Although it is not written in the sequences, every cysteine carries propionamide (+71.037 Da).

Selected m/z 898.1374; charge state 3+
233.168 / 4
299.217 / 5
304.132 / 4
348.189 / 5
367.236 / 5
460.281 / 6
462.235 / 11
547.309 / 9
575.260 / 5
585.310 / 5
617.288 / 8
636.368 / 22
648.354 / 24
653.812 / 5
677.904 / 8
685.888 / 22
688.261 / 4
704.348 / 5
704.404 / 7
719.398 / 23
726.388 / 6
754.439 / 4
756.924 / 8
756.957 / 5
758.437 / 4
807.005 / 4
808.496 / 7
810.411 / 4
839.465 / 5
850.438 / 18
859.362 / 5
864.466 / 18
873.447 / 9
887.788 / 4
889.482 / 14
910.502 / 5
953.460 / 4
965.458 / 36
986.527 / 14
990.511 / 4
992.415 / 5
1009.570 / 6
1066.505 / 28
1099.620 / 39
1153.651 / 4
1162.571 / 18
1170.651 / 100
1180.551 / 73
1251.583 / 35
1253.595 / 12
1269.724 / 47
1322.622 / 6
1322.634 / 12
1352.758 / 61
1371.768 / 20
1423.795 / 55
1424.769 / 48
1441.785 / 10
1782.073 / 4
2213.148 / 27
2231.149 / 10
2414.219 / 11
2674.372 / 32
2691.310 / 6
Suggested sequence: FISNPNSIILAVTAANTDMATSEALK
Confidence in the match: 99%
Close rivals: none found
Molecular formula: C117H194N30O40S | Calculated mass: 2691.3789 Da | Mass error: +4.2 ppm | Bond coverage: 17 of 25 | Observed mass: 2691.390 Da | Order not shown by the fragments: F1-S3, P5-I8, E23-K26
Ions assigned: 233.168 = a2, 304.132 = int(MAT), 348.189 = b3, 460.281 = y4, 462.235 = b4, 547.309 = y5, 617.288 = y12-H2O++, 648.354 = y6, 719.398 = y7, 850.438 = y8, 873.447 = b8, 965.458 = y9, 986.527 = b9, 1066.505 = y10, 1099.620 = b10, 1170.651 = b11, 1180.551 = y11, 1251.583 = y12, 1269.724 = b12, 1322.622 = y13, 1352.758 = b13-H2O, 1423.795 = b14-H2O, 1424.769 = b14-NH3, 1441.785 = b14, 2213.148 = y22-H2O, 2231.149 = y22, 2414.219 = y24-H2O

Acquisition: Organism of origin: Homo sapiens. The sample: material: cerebral cortex; clinical group: Alzheimer disease; extract: sarkosyl-insoluble fraction. Protein digestion was performed with trypsin. Spectra from timsTOF Pro.